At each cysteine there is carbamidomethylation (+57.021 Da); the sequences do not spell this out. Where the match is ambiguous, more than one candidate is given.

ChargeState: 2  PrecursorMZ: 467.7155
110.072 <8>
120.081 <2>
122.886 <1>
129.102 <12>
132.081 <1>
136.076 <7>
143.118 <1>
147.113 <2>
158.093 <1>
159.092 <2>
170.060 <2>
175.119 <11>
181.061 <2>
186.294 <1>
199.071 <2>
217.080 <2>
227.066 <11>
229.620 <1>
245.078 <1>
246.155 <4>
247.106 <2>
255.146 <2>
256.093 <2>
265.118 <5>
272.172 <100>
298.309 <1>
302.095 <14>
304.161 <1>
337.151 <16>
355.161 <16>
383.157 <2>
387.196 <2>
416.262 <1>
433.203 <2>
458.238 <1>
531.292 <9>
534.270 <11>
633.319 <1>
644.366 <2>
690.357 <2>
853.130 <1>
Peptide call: EDGVFDPR (0.99)
Chemical formula: C40H59N11O15; Calculated mass: 933.4192 Da; Precursor error: -3.0 ppm; Share of listed intensity explained: 60%; Backbone bonds with an ion: 6 of 7; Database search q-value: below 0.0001
Fragment matches: 120.081 immonium F | 158.093 y1-NH3+ | 175.119 y1+ | 217.080 a2+ | 227.066 b2-H2O+ | 245.078 b2+ | 255.146 y2-NH3+ | 272.172 y2+ | 302.095 b3+ | 383.157 b4-H2O+ | 387.196 y3+ | 534.270 y4+ | 690.357 y6+

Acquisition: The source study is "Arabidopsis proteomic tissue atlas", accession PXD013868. The sample was sourced from Arabidopsis thaliana. Sample details: strain: Columbia-0; genotype: wild type. Proteolysis was carried out with trypsin. Instrument: Q Exactive HF; fragmentation: HCD.